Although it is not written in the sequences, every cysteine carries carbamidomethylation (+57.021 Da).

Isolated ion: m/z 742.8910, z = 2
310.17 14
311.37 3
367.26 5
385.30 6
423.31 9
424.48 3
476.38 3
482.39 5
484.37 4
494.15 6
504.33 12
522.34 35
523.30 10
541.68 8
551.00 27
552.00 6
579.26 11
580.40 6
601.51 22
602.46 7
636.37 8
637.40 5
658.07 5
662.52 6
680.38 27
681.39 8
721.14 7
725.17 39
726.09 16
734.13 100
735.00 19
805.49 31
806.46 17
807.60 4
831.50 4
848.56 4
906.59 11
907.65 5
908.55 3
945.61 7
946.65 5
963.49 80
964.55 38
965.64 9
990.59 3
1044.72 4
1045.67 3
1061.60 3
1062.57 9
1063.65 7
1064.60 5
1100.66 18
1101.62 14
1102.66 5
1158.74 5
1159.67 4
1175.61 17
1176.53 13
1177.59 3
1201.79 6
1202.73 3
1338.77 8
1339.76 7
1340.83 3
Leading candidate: [+26.0157]-GSITHGTPADVLYK
Chance of being right: 0.80
Alternative assignments: something unlisted (0.20)
Measured neutral mass: 1483.767 Da
Peak labels:
310.17 14 y2
311.37 3 ?
367.26 5 b4-H2O
385.30 6 b4
423.31 9 y3
424.48 3 y3 M+1
476.38 3 ?
482.39 5 ?
484.37 4 ?
494.15 6 ?
504.33 12 b5-H2O or y4-H2O
522.34 35 y4 or b5
523.30 10 ?
541.68 8 ?
551.00 27 y10^2+
552.00 6 ?
579.26 11 b6
580.40 6 ?
601.51 22 y11^2+
602.46 7 ?
636.37 8 ?
637.40 5 y5
658.07 5 y12^2+
662.52 6 ?
680.38 27 b7
681.39 8 b7 M+1
721.14 7 ?
725.17 39 ?
726.09 16 ?
734.13 100 precursor-H2O^2+
735.00 19 ?
805.49 31 y7
806.46 17 y7 M+1
807.60 4 ?
831.50 4 ?
848.56 4 b9
906.59 11 y8
907.65 5 y8 M+1
908.55 3 ?
945.61 7 ?
946.65 5 ?
963.49 80 y9 or b10
964.55 38 ?
965.64 9 ?
990.59 3 ?
1044.72 4 ?
1045.67 3 ?
1061.60 3 ?
1062.57 9 b11
1063.65 7 b11 M+1
1064.60 5 ?
1100.66 18 y10
1101.62 14 y10 M+1
1102.66 5 ?
1158.74 5 ?
1159.67 4 ?
1175.61 17 b12
1176.53 13 b12 M+1
1177.59 3 ?
1201.79 6 y11
1202.73 3 y11 M+1
1338.77 8 b13
1339.76 7 b13 M+1
1340.83 3 ?

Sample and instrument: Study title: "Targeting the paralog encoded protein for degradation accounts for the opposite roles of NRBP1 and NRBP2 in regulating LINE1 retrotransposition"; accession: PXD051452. Organism of origin: Homo sapiens. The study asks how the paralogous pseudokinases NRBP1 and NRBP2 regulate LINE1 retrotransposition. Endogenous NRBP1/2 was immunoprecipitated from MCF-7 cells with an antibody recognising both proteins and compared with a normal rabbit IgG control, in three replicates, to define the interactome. Conditions of this sample: strain: MCF-7; material: cells; extract: immunoprecipitate, in-gel trypsin digest. Protease: trypsin. Fragment masses are of low resolution, good to about 0.5 m/z.